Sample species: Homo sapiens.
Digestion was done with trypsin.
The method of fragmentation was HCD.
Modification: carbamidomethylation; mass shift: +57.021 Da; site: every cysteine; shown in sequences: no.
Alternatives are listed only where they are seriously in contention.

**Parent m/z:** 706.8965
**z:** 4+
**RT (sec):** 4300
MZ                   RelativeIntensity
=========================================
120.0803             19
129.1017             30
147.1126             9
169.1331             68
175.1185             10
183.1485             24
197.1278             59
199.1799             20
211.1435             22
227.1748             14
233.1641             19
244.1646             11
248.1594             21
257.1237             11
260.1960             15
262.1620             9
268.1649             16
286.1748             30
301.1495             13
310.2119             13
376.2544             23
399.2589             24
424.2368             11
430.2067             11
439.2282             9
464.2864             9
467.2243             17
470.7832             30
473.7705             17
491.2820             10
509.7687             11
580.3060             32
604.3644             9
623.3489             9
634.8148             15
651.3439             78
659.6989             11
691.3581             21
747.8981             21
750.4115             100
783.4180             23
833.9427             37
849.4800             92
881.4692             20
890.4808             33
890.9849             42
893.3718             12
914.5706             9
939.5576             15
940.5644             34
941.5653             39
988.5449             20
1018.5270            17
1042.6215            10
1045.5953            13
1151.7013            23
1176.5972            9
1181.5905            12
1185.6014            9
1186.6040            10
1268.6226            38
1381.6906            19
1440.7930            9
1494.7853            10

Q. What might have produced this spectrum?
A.
#1 TDLHLAVVPVLTALISYHNYLDKTK	0.99

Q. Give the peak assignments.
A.
  129.1017 y1-18
  147.1126 y1
  169.1331 int(VP-28)
  197.1278 int(VP)
  199.1799 int(LI-28)
  227.1748 int(LI)
  248.1594 y2
  268.1649 int(LTA-18)
  286.1748 int(LTA)
  310.2119 int(PVL)
  376.2544 y3
  399.2589 int(LTAL)
  439.2282 a4
  467.2243 b4
  473.7705 b9(2+)
  491.2820 y4
  509.7687 y8(2+)
  580.3060 b5
  604.3644 y5
  623.3489 a6
  634.8148 y10(2+)
  651.3439 b6
  691.3581 y11(2+)
  747.8981 y12(2+)
  750.4115 b7
  783.4180 y13(2+)
  833.9427 y14(2+)
  849.4800 b8
  881.4692 y7
  890.4808 y15(2+)
  890.9849 y15(2+) iso1
  988.5449 y17(2+)
  1018.5270 y8
  1045.5953 b10
  1181.5905 y9
  1268.6226 y10
  1494.7853 y12

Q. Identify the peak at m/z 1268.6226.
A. m/z 1268.6226 is labelled y10, which refers to the last 10 residues (SYHNYLDKTK), charge 1+.